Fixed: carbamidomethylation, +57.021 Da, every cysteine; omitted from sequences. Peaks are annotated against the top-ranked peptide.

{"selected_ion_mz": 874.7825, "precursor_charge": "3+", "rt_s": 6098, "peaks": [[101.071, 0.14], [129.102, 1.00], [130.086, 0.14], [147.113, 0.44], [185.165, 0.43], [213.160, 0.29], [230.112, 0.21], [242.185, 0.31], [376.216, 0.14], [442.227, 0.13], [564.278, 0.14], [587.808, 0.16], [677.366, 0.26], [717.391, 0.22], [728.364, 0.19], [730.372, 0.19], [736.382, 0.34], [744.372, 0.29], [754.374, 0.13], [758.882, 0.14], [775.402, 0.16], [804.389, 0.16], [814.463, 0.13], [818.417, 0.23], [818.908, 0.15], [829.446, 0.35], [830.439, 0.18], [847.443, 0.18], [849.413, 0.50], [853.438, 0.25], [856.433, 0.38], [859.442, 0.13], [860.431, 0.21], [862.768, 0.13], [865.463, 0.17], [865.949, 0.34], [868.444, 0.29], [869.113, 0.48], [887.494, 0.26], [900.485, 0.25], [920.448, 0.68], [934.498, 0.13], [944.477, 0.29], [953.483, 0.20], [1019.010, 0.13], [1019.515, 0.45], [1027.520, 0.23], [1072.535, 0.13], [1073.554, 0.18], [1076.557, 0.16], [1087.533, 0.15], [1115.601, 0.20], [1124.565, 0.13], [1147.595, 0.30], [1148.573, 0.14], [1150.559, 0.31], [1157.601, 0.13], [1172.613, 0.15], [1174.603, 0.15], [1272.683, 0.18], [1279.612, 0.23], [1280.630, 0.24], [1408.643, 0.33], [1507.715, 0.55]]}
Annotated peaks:
imm. Q: 101.071
y1-H2O: 129.102
y1-NH3: 130.086
y1: 147.113
a2: 185.165
b2: 213.160
y3: 376.216
b4: 442.227
y11²⁺: 587.808
b6: 717.391
y7: 736.382
y14²⁺: 754.374
b14²⁺: 775.402
p-NH3³⁺: 869.113
b8: 887.494
y18-H2O²⁺: 944.477
y18²⁺: 953.483
y10: 1073.554
b10: 1115.601
y21²⁺: 1148.573
b11: 1172.613
y11: 1174.603
y14: 1507.715
Match: VLNDKFGILDGLM[+31.9898]TTVHSTTATQK (90%)
PTMs: dioxidation on M13; Monoisotopic mass: 2621.3371 Da; Precursor mass error: -4.3 ppm; Share of listed intensity explained: 40%; Measured neutral mass: 2621.326 Da

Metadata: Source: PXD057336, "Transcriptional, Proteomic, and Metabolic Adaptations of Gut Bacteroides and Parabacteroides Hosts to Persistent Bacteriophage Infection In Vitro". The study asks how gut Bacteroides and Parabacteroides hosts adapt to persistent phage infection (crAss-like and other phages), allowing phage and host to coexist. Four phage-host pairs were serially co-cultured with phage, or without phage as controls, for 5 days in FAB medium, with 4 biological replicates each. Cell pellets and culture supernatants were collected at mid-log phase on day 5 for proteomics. Proteins were cut into peptides with trypsin. Tandem mass spectra were obtained on Orbitrap Exploris 480 by means of HCD fragmentation.